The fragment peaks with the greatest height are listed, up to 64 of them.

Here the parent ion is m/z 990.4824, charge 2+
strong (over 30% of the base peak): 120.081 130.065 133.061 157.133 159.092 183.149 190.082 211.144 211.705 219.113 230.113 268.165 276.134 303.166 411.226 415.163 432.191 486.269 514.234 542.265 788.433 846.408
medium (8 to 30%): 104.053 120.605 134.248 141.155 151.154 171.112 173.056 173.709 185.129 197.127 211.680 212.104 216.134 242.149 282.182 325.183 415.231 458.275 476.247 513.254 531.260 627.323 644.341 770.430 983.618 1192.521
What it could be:
1. QTMAVISDMSQPLGFAIGN, 99%
Error: +0.5 ppm
Explained intensity: 71%
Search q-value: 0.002
Protein match: Pyrimidine-nucleoside phosphorylase (pdp, P39142)
Position in protein: 231-249
Precursor neutral mass: 1978.950 Da
Termini: one end was not made by the enzyme
Stretches of unproven order: Q1-T2, M3-A4, S7-D8, M9-Q11, P12-A16
Ions assigned: 104.053 Imm-M; 120.081 Imm-F; 133.061 y1; 157.133 AI-CO internal; 171.112 AV internal; 173.056 y2-NH3; 183.149 PL-CO internal; 185.129 AI internal; 190.082 y2; 211.144 PL internal; 212.104 b2-H2O; 219.113 FA internal; 230.113 b2; 242.149 AIG internal; 268.165 PLG internal; 276.134 GFA internal; 303.166 y3; 415.163 b4-NH3; 415.231 PLGF internal; 432.191 b4; 486.269 PLGFA internal; 513.254 b5-H2O; 514.234 b5-NH3; 531.260 b5; 627.323 b6-NH3; 644.341 b6; 788.433 y8; 846.408 b8; 1192.521 b11

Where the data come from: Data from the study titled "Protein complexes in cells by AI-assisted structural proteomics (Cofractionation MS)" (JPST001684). The sample was obtained from Bacillus subtilis subsp. subtilis str. 168. Sample details: strain: 168. Protein cleavage by trypsin. These spectra were measured on Q Exactive.